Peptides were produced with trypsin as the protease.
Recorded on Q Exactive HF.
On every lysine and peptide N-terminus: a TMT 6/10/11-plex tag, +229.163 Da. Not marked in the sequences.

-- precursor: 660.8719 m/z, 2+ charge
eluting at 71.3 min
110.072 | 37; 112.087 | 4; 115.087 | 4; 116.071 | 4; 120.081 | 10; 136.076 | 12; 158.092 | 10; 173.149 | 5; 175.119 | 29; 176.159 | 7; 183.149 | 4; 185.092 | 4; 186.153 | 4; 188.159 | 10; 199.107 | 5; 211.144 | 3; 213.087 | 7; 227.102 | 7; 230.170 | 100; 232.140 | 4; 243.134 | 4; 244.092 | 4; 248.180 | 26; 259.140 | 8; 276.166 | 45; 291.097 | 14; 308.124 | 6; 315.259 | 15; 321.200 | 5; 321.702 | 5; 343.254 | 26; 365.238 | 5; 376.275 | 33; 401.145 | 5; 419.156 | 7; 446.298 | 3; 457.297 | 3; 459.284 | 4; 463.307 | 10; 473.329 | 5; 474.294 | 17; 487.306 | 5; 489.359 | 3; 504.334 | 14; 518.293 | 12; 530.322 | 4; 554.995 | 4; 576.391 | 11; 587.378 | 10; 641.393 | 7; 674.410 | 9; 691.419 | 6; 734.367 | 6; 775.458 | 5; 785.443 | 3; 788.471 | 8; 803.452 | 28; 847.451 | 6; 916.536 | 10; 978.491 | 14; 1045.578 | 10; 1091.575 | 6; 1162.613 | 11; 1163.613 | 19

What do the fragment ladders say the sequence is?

The 2+ precursor ion, m/z 660.8719, has neutral mass 1319.729 Da.

Start at 19.018 (water plus a proton) and follow the y series from the C-terminus:
y1 175.119: +156.101 = R
y2 276.166: +101.047 = T
y4 518.293: +242.127 = a gap that fits E + L/I (order open)
y6 734.367: +216.074 = a gap that fits C + L/I, or D + T, or E + S (order open)
y7 847.451: +113.084 = L/I
y8 978.491: +131.040 = M
MH+ exceeds the last y ion by 342.25, corresponding to L/I with the terminal +229.16

b fragments, read from the N-terminus, starting with one proton (1.007):
b1 343.254: +342.247 = L/I with the terminal +229.16
b2 474.294: +131.040 = M
b3 587.378: +113.084 = L/I
b4 674.410: +87.032 = S
b5 803.452: +129.042 = E
b6 916.536: +113.084 = L/I
b7 1045.578: +129.042 = E
Last b ion to MH+ minus water: 257.15 = a gap that fits R + T (order open)

Calculated mass 1319.732 Da; matched peptide LMLSELETR. Telling L from I takes more than these masses.

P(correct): 99%
Annotation: whole tag at 230.170, y2 at 276.166, y1 at 175.119, b5 at 803.452, b1 at 343.254, b2 at 474.294, a1 at 315.259, y8 at 978.491, y4 at 518.293, y1-NH3 at 158.092, b3 at 587.378, b7 at 1045.578, b6 at 916.536, b4 at 674.410, y2-NH3 at 259.140, y7 at 847.451, y6 at 734.367, a5 at 775.458, imm. R-NH3 at 112.087, b5-H2O at 785.443, a2 at 446.298